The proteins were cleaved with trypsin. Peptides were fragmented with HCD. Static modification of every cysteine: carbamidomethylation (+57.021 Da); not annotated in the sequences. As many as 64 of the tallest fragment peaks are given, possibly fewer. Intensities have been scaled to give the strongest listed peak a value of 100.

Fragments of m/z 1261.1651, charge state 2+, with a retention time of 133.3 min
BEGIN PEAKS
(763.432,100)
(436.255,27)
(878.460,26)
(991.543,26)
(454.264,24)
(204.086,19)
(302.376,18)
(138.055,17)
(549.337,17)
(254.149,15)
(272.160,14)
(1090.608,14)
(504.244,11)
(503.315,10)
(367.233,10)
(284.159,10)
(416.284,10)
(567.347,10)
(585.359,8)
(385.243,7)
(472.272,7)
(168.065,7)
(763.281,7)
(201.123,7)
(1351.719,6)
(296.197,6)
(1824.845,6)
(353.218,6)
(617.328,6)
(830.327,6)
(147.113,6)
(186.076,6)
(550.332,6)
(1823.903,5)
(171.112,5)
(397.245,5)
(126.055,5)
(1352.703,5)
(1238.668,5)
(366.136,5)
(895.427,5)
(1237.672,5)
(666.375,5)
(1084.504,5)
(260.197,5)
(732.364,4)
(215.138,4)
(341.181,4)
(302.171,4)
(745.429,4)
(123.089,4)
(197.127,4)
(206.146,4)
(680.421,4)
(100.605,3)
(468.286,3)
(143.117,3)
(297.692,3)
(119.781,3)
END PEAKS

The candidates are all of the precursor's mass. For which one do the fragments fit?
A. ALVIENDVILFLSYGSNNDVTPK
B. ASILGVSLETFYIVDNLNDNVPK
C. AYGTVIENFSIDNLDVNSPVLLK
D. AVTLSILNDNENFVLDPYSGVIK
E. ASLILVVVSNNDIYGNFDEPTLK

Answer: D

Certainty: 0.99
Annotated peaks:
y7 763.432
y8 878.460
y9 991.543
b5-H2O 454.264
b3-H2O 254.149
b3 272.160
y10 1090.608
internal-PYSGV 504.244
y5 503.315
b4-H2O 367.233
internal-TLS-H2O 284.159
y4 416.284
b6-H2O 567.347
b6 585.359
b4 385.243
b5 472.272
internal-VT 201.123
y12 1351.719
internal-PYSGVI 617.328
y1 147.113
b2 171.112
y12 M+1 1352.703
y11 M+1 1238.668
y11 1237.672
y6 666.375
y2 260.197
y13-NH3²⁺ 732.364
internal-TL 215.138
internal-TLS 302.171
y7-H2O 745.429
internal-TL-H2O 197.127
a2 143.117